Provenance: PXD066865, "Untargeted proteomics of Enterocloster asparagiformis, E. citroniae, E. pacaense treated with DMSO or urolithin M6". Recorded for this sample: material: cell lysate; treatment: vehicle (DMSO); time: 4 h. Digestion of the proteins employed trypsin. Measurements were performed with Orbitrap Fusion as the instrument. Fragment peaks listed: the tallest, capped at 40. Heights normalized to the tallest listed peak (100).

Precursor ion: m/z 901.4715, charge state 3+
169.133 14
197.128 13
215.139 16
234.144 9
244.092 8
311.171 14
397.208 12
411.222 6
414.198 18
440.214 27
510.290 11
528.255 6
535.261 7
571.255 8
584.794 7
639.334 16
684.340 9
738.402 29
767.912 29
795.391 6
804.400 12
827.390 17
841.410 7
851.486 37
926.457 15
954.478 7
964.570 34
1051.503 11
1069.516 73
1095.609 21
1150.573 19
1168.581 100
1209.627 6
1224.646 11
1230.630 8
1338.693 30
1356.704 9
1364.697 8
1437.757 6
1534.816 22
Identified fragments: 234.144: y(2)+ +SK, 397.208: y(3)+ +Y, 510.290: y(4)+ +L, 639.334: y(5)+ +E, 738.402: y(6)+ +V, 851.486: y(7)+ +I, 964.570: y(8)+ +L, 1095.609: y(9)+ +M, 1224.646: y(10)+ +E, 1338.693: y(11)+ +N, 1437.757: y(12)+ +V, 1534.816: y(13)+ +P, 767.912: y(13)++, 1230.630: y(21)++, 841.410: b(7)+, 954.478: b(8)+ +I, 1069.516: b(9)+ +D, 535.261: b(9)++, 1168.581: b(10)+ +V, 584.794: b(10)++, 1364.697: b(12)+ +PV, 804.400: b(14)++ +NE, 926.457: b(16)++ +ML, 1051.503: b(9)-H2O+, 1150.573: b(10)-H2O+, 795.391: b(14)-H2O++, 215.139: a(2)+, 169.133: internal VP-CO, 197.128: internal VP, 244.092: internal NE, 311.171: internal PVN, 411.222: internal DVPV, 440.214: internal PVNE, 571.255: internal PVNEM, 684.340: internal PVNEML
Possible sequences:
- ELPTRDEIDVPVNEMLIVELYSK, very high, 99%
Modifications: none; Elemental formula: C120H196N28O40S; Theoretical neutral mass: 2701.3884 Da; Intensity explained: 92%; Bond coverage: 16 of 22; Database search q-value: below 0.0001; Neutral mass: 2701.393 Da; Residues whose order the peaks leave open: E1-L2, P3-E7, S22-K23